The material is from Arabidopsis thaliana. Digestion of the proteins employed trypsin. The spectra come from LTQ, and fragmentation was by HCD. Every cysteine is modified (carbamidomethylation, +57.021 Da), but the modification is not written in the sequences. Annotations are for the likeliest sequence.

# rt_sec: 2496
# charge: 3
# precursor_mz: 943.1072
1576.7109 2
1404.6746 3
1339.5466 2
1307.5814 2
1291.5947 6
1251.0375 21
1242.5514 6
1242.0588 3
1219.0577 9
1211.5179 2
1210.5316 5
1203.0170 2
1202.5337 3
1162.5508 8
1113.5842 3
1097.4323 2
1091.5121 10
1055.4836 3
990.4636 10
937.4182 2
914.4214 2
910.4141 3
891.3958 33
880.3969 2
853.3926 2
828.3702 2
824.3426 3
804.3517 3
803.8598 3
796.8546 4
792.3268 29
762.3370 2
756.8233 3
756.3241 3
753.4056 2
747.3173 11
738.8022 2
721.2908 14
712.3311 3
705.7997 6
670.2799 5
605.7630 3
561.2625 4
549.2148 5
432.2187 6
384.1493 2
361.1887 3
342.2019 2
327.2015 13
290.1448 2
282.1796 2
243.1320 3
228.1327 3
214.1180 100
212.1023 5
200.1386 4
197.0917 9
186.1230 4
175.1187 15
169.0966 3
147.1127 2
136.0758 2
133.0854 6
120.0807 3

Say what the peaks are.
175.1187: y1 +R
290.1448: y2 +D
432.2187: y4 +AA
561.2625: y5 +E
721.2908: y6 +C
792.3268: y7 +A
891.3958: y8 +V
990.4636: y9 +V
1091.5121: y10 +T
1162.5508: y11 +A
1291.5947: y12 +E
1404.6746: y13 +I
1576.7109: y15 +GD
1202.5337: y23 2+
1307.5814: y25 2+ +LP
214.1180: b2 +VN
327.2015: b3 +L
197.0917: b2-NH3
910.4141: b18-H2O 2+
186.1230: a2
937.4182: p-NH3 3+
200.1386: int NL-CO
212.1023: int PN
228.1327: int NL
243.1320: int IE
384.1493: int PNGD

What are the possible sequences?
VNLPNGDM(ox)VGHTGDIEATVVACEAADR (99%)